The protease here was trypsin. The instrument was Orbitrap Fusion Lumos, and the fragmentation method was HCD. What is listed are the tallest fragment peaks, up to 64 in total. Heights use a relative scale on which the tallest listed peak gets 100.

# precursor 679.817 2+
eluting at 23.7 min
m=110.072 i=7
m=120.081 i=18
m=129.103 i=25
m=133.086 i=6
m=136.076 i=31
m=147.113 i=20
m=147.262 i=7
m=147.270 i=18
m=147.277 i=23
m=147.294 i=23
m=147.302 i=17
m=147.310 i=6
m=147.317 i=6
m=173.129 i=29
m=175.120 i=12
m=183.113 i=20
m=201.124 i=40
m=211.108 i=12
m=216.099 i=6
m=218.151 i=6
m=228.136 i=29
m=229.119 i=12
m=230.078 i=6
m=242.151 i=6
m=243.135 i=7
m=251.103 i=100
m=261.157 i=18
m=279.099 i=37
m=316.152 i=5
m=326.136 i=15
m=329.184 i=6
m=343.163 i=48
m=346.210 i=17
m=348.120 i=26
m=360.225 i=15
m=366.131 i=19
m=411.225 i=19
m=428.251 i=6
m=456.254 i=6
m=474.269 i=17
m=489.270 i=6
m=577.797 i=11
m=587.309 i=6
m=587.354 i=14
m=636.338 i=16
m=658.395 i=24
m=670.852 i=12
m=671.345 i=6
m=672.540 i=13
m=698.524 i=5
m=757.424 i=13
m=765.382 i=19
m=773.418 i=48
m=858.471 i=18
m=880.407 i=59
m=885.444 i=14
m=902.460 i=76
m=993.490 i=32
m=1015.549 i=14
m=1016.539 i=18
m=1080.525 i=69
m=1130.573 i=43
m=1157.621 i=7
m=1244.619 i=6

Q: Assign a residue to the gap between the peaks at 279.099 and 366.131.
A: With a residue mass of 87.032, serine (S) matches the gap of 87.032.

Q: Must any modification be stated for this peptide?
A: The answer is no.

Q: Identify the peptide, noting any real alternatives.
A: DYSLDEFEVNK (prob. 0.99)

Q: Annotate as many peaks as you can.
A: 120.081 immonium F; 129.103 y1-18; 136.076 immonium Y; 147.113 y1; 251.103 a2; 261.157 y2; 279.099 b2; 316.152 int SLD; 343.163 int EVN; 348.120 b3-18; 360.225 y3; 366.131 b3; 489.270 y4; 636.338 y5; 765.382 y6; 880.407 y7; 993.490 y8; 1080.525 y9

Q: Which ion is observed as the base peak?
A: m/z 251.103 is identified as a2, representing the first 2 residues (DY), charge 1+, minus CO.

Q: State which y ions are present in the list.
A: y1, y2, y3, y4, y5, y6, y7, y8 and y9.

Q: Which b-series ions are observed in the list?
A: b2 and b3.

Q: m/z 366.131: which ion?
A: The ion at m/z 366.131 is b3, corresponding to the first 3 residues (DYS), charge 1+.